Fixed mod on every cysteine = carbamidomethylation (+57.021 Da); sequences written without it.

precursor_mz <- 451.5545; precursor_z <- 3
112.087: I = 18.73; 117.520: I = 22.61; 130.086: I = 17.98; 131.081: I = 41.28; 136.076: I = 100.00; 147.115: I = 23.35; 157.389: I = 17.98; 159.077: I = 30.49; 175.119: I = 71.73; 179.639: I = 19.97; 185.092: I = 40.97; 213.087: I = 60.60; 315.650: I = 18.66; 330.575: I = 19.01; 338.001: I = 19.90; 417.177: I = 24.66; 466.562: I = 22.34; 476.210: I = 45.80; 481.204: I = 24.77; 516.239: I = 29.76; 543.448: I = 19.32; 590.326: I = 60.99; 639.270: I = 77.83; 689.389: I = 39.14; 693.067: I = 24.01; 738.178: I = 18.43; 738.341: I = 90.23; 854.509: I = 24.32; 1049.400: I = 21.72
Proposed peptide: SASGNVVVYEGDR - 0.99
Modifications: none; Chemical formula: C56H89N17O22; Theoretical neutral mass: 1351.6368 Da; Mass error: +3.6 ppm; Backbone bonds with an ion: 7 of 12; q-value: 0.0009; Observed mass: 1351.642 Da; Order not shown by the fragments: S1-A2, S3-N5, E10-D12
Identified fragments: {"175.119": "y1", "476.210": "y4", "639.270": "y5", "738.341": "y6", "159.077": "b2", "417.177": "b5", "516.239": "b6", "131.081": "a2", "112.087": "imm R-NH3", "136.076": "imm Y"}

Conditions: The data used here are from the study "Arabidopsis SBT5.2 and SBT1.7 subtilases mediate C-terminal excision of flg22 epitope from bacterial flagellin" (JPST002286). Experimental condition: organism: Arabidopsis thaliana; strain: Columbia; material: native 2D gel piece of submerged culture medium; genotype: wild type; medium: B5 liquid medium with 1% sucrose; extract: in-gel Lys-C/trypsin digest. Proteins were proteolysed with trypsin. How were the spectra acquired? On Q Exactive, using HCD.